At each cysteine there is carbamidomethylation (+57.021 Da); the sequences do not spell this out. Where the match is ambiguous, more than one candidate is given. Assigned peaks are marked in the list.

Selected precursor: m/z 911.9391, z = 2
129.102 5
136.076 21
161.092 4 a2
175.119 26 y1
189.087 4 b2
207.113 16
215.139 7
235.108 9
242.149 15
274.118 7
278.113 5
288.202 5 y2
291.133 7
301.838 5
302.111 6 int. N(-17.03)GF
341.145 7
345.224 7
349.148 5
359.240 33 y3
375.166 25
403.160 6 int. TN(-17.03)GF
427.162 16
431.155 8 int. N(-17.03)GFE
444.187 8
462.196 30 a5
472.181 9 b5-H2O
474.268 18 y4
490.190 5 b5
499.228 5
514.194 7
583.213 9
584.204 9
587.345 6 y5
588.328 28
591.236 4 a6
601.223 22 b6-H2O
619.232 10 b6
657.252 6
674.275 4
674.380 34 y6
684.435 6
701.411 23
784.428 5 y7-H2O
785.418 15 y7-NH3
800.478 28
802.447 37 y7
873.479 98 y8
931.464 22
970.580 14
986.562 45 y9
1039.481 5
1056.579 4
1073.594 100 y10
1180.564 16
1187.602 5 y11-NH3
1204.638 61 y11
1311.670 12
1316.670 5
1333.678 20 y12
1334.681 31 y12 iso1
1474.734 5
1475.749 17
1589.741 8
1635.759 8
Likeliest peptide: STN(-17.03)GFEMSLAQSLDAIR (confidence 70%)
Measured neutral mass: 1821.864 Da

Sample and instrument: The sample was obtained from Sordaria macrospora. Sample conditions: strain: R19027 (wild type); genotype: wild type; genome: PRJNA391581; material: mycelium; time: 7 days; medium: BMM liquid medium; method: trypsin digestion, pH 8. Proteins were digested with trypsin.